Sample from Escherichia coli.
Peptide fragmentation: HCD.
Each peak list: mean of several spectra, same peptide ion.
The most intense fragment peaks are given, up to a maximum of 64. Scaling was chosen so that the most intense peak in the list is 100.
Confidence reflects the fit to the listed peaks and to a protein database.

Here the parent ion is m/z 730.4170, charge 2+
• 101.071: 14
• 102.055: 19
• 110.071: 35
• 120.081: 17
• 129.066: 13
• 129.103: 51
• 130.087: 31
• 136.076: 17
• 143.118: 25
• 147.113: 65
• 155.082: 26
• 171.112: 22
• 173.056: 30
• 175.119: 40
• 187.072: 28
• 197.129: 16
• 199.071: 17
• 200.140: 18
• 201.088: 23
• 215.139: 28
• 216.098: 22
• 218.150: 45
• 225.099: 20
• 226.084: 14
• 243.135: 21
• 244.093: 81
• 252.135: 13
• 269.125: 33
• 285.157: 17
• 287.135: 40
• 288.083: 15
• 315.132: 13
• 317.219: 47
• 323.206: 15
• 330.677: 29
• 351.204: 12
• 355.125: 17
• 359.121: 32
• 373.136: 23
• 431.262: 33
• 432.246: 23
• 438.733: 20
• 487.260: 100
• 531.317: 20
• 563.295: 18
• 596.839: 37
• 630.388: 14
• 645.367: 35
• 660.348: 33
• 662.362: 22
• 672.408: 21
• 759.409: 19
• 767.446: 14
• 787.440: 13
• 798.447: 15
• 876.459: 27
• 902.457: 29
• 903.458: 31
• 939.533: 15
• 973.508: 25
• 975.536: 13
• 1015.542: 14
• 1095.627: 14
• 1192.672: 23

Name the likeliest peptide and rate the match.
{"VAPPGVTAHVVDVAK": "99%"}

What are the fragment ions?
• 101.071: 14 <unknown>
• 102.055: 19 <unknown>
• 110.071: 35 <imm(H)>
• 120.081: 17 <unknown>
• 129.066: 13 <unknown>
• 129.103: 51 <y1-H2O>
• 130.087: 31 <y1-NH3>
• 136.076: 17 <unknown>
• 143.118: 25 <a2>
• 147.113: 65 <y1>
• 155.082: 26 <unknown>
• 171.112: 22 <b2>
• 173.056: 30 <unknown>
• 175.119: 40 <unknown>
• 187.072: 28 <unknown>
• 197.129: 16 <unknown>
• 199.071: 17 <unknown>
• 200.140: 18 <y2-H2O>
• 201.088: 23 <unknown>
• 215.139: 28 <unknown>
• 216.098: 22 <unknown>
• 218.150: 45 <y2>
• 225.099: 20 <unknown>
• 226.084: 14 <unknown>
• 243.135: 21 <unknown>
• 244.093: 81 <unknown>
• 252.135: 13 <int PPG>
• 269.125: 33 <unknown>
• 285.157: 17 <unknown>
• 287.135: 40 <unknown>
• 288.083: 15 <unknown>
• 315.132: 13 <unknown>
• 317.219: 47 <y3>
• 323.206: 15 <unknown>
• 330.677: 29 <unknown>
• 351.204: 12 <int PPGV>
• 355.125: 17 <unknown>
• 359.121: 32 <unknown>
• 373.136: 23 <unknown>
• 431.262: 33 <unknown>
• 432.246: 23 <y4>
• 438.733: 20 <unknown>
• 487.260: 100 <unknown>
• 531.317: 20 <y5>
• 563.295: 18 <int PGVTAH>
• 596.839: 37 <y12++>
• 630.388: 14 <y6>
• 645.367: 35 <y13++>
• 660.348: 33 <unknown>
• 662.362: 22 <unknown>
• 672.408: 21 <unknown>
• 759.409: 19 <unknown>
• 767.446: 14 <y7>
• 787.440: 13 <unknown>
• 798.447: 15 <unknown>
• 876.459: 27 <unknown>
• 902.457: 29 <unknown>
• 903.458: 31 <unknown>
• 939.533: 15 <y9>
• 973.508: 25 <unknown>
• 975.536: 13 <unknown>
• 1015.542: 14 <unknown>
• 1095.627: 14 <y11>
• 1192.672: 23 <y12>